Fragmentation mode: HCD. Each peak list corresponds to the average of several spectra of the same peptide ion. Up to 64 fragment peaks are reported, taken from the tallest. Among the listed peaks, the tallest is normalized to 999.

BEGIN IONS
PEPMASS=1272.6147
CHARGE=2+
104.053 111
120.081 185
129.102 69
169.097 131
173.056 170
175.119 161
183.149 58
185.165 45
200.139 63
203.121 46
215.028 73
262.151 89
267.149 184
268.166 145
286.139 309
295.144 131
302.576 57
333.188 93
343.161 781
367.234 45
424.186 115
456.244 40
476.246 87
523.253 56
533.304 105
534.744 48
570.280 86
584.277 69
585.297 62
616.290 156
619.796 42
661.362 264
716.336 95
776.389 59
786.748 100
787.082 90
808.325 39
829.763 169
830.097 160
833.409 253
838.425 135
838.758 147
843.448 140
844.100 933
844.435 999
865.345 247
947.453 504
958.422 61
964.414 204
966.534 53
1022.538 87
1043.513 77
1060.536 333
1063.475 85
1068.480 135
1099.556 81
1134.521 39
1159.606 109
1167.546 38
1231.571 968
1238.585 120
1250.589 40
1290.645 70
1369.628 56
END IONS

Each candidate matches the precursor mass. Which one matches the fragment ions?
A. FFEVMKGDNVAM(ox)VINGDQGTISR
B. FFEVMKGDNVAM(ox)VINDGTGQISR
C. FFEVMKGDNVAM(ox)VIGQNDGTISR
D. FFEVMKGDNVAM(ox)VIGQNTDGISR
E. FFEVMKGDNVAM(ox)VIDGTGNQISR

Answer: A (FFEVMKGDNVAM(ox)VINGDQGTISR).

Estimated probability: 0.99
Peak identities:
y9	947.453
y10	1060.536
y6	661.362
y8	833.409
imm. F	120.081
a2	267.149
y1	175.119
b9	1068.480
b2	295.144
b11	1238.585
b3	424.186
imm. M	104.053
y11	1159.606
y5	533.304
y2	262.151
y10-NH3	1043.513
y7	776.389
b4	523.253
b11^2	619.796
b10	1167.546